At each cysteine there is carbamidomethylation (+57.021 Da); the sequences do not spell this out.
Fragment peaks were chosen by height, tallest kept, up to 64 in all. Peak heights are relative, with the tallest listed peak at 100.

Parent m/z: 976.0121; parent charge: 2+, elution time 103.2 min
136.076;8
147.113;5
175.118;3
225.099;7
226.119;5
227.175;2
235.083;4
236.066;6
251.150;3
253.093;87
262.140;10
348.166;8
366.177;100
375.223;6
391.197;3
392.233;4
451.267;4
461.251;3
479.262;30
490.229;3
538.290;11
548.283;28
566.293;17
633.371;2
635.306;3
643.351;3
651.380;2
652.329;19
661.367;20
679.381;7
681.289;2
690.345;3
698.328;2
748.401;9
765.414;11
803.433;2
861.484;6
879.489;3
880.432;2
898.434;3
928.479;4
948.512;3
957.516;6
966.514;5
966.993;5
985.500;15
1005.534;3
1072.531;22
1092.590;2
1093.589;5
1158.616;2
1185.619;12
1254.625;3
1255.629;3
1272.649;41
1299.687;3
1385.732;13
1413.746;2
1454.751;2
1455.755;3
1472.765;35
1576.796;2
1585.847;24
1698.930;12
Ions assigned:
147.11 y1
262.14 y2
375.22 y3
538.29 y4
652.33 y5
765.41 y6
928.48 y7
985.50 y8
1072.53 y9
1185.62 y10
1272.65 y11
1385.73 y12
1472.77 y13
1585.85 y14
1698.93 y15
253.09 b2
366.18 b3
479.26 b4
566.29 b5
679.38 b6
879.49 b8
1299.69 b12
1413.75 b13
1576.80 b14
635.31 y5-NH3
1255.63 y11-NH3
1454.75 y13-H2O
235.08 b2-H2O
348.17 b3-H2O
461.25 b4-H2O
548.28 b5-H2O
661.37 b6-H2O
748.40 b7-H2O
861.48 b8-H2O
948.51 b9-H2O
1005.53 b10-H2O
225.10 a2
451.27 a4
651.38 a6
227.18 LL internal
251.15 HL internal
391.20 YIN internal
136.08 Imm-Y
1455.76 y13-H2O iso1
Assignment: DHLLSISLSGYINYLDK [99%]
Chemical formula: C89H139N21O28
Mass error: -0.1 ppm
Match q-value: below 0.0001
Protein: WD repeat-containing protein 1 (Wdr1, O88342)
Organism: Mus musculus
Stretches of unproven order: D1-H2

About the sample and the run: Material from Mus musculus was analysed. Conditions of this sample: strain: C57BL/6; material: jejunum enterocytes. Digested with trypsin. The spectra were recorded with HCD fragmentation.